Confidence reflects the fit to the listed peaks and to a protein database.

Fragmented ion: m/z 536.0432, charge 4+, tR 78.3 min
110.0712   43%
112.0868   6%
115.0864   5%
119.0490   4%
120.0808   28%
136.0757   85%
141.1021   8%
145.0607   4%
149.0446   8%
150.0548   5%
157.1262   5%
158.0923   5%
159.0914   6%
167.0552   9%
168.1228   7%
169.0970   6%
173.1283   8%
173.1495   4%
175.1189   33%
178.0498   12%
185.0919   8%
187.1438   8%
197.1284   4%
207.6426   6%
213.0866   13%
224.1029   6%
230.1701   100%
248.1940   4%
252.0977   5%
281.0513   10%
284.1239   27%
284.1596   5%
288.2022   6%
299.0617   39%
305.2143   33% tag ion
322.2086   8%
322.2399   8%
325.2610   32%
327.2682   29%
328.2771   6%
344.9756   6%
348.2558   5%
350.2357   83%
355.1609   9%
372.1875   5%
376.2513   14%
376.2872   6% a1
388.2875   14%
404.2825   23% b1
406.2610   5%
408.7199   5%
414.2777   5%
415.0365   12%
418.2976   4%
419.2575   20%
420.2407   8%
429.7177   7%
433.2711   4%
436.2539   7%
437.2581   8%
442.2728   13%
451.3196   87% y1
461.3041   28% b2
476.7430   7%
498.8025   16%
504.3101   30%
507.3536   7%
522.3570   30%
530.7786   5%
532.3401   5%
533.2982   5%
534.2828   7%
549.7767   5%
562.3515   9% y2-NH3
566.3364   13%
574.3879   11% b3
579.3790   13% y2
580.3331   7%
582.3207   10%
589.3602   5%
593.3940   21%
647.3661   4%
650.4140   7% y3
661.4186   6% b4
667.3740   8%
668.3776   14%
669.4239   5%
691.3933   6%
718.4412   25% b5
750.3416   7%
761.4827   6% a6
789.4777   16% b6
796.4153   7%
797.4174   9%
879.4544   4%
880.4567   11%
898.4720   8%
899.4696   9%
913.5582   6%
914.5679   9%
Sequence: [+304.2071]-VGLSGAPADAC[+57.0215]STAQK[+304.2071]
How sure: very strong
Molecular formula: C78[13C]14H155N21[15N]4O30S
Monoisotopic mass: 2140.1443 Da
Mass error: -0.3 ppm
Matched intensity: 19%
Bonds covered: 9 of 15
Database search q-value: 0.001
Neutral mass: 2140.144 Da

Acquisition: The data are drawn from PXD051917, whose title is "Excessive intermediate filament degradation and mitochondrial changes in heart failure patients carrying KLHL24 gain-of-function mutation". Taxonomy: Homo sapiens. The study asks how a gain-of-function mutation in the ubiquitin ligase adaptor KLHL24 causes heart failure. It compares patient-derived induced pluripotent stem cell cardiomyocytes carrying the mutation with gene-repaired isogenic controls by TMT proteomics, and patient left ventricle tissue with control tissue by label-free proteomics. Proteolysis was carried out with trypsin. Spectra from Orbitrap Exploris 480, fragmentation method HCD.